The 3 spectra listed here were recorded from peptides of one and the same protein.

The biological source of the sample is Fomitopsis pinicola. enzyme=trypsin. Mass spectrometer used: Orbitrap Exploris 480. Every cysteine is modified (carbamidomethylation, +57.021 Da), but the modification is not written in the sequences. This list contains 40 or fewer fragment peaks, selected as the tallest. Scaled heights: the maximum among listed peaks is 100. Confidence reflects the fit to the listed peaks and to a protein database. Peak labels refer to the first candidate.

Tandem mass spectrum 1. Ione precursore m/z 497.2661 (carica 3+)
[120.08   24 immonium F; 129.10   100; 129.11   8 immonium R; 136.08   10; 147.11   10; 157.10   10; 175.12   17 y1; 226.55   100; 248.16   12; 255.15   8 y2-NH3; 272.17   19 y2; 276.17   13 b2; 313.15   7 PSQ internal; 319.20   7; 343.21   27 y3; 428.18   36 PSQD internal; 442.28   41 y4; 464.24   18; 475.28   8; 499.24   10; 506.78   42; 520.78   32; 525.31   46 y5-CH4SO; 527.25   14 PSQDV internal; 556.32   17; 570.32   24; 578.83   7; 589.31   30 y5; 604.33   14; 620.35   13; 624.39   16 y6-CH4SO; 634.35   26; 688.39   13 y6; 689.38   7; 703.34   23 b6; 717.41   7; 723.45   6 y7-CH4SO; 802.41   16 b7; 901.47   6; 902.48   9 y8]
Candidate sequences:
#1 FKPSQDVVM(+15.99)VAPR	99%

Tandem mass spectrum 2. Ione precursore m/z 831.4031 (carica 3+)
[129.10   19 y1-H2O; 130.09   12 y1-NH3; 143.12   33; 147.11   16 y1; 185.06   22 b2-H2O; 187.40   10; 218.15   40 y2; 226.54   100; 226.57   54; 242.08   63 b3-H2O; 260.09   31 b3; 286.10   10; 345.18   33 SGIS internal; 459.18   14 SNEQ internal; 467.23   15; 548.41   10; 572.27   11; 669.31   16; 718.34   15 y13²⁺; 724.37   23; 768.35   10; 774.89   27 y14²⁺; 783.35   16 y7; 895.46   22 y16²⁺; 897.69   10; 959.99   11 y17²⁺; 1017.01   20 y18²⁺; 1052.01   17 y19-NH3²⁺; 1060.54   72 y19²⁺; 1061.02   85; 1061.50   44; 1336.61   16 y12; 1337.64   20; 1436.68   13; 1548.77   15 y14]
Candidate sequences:
#1 DSGISNEQIIVANRPDSYAEDAK	99%

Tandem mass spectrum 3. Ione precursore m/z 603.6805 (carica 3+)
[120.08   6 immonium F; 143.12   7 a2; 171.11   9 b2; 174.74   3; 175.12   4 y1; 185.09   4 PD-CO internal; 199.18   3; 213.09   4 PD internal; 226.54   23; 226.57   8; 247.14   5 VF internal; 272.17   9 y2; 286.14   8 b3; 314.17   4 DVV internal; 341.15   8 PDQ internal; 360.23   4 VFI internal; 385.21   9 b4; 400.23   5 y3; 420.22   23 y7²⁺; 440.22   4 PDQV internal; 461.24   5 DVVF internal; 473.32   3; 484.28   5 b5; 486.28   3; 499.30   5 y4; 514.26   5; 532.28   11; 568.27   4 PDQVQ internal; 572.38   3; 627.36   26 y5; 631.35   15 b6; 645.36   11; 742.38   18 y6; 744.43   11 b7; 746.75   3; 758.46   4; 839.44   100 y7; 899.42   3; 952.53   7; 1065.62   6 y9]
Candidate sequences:
#1 VADVVFILIPDQVQPR	99%

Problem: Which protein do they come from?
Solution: Acetohydroxy-acid reductoisomerase (FOMPIDRAFT_1028183, S8G0C6, Fomitopsis schrenkii).

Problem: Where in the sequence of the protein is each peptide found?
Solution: DSGISNEQIIVANRPDSYAEDAK (40-62), VADVVFILIPDQVQPR (78-93), FKPSQDVVMVAPR (124-136).

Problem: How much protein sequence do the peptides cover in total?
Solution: They cover 15% of the protein, 52 of its 341 residues.